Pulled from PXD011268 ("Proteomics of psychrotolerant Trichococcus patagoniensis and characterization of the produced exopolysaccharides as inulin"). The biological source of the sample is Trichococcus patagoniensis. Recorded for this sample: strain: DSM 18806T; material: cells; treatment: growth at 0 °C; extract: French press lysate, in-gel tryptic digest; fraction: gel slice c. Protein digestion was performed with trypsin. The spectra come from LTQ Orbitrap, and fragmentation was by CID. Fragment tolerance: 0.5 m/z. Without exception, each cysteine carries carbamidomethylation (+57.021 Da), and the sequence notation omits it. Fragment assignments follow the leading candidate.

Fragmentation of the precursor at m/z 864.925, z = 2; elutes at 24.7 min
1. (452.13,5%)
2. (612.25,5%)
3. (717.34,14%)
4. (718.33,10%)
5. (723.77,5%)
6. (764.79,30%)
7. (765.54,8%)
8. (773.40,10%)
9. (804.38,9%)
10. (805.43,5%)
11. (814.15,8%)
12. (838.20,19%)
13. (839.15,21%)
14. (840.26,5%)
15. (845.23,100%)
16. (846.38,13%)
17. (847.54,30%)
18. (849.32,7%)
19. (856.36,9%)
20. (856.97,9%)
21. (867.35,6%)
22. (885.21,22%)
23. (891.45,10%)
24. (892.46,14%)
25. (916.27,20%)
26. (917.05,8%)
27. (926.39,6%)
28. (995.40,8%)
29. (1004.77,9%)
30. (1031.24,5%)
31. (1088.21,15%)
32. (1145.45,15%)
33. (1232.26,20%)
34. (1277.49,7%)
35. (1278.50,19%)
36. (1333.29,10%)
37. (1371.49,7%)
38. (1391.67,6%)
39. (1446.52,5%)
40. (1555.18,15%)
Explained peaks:
- 717.34: y7
- 804.38: y8
- 891.45: y9
- 1277.49: y12
- 764.79: y14 2+
- 452.13: b4
- 612.25: b5
- 838.20: b7
- 995.40: b9-NH3
- 805.43: y8 isotope
Possible identities:
1. NSHICLLSSPGVDSSR (high, 99%)
Mods: only the fixed ones; Chemical formula: C70H117N23O26S; Cleavages seen: 6 of 15; From protein: Glycosyl transferase family 1 (C8U37_10243, A0A2T5IQ76); Location: 226-241; Protein's organism: Trichococcus patagoniensis; Observed mass: 1727.835 Da; Residues whose order the peaks leave open: N1-S2, H3-I4, P10-R16